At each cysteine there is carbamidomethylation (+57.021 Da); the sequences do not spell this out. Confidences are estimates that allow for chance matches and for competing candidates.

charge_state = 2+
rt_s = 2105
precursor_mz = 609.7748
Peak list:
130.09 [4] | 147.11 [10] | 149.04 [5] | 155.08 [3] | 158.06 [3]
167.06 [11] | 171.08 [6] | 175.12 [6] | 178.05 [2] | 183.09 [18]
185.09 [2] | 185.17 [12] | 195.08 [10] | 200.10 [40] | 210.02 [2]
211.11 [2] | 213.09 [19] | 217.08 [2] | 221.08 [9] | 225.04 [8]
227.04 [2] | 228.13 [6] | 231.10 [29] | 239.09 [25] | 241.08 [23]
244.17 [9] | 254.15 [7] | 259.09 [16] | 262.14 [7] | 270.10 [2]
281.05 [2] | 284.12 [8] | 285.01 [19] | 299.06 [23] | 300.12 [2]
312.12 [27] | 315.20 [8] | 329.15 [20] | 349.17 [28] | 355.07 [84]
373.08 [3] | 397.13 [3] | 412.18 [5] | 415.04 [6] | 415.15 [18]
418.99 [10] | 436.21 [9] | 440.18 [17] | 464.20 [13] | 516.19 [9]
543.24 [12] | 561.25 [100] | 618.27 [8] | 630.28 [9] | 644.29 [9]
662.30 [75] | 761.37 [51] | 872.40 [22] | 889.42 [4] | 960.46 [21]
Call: EEAQVTPDSDK (99%)
Mods: none; Chemical formula: C49H79N13O23; Calculated mass: 1217.5412 Da; Intensity explained: 63%; Protein's organism: Homo sapiens; Precursor neutral mass: 1217.535 Da; Order not fixed by the main ion series: none
Peak assignments:
| m/z | ion |
|---|---|
| 147.11 | y1+ |
| 262.14 | y2+ |
| 349.17 | y3+ |
| 464.20 | y4+ |
| 561.25 | y5+ |
| 662.30 | y6+ |
| 761.37 | y7+ |
| 889.42 | y8+ |
| 960.46 | y9+ |
| 259.09 | b2+ |
| 130.09 | y1-NH3+ |
| 543.24 | y5-H2O+ |
| 644.29 | y6-H2O+ |
| 872.40 | y8-NH3+ |
| 436.21 | y8-H2O++ |
| 241.08 | b2-H2O+ |
| 312.12 | b3-H2O+ |
| 440.18 | b4-H2O+ |
| 231.10 | a2+ |
| 185.09 | int(PD-CO) |
| 200.10 | int(AQ) |
| 213.09 | int(PD) |
| 228.13 | int(QV) |
| 300.12 | int(PDS) |
| 329.15 | int(EAQ) |
| 415.15 | int(PDSD) |

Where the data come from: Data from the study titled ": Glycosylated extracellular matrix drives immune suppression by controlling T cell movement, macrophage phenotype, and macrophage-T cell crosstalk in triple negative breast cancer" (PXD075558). Organism(s): Homo sapiens. The digesting enzyme was trypsin. MS used: Q Exactive.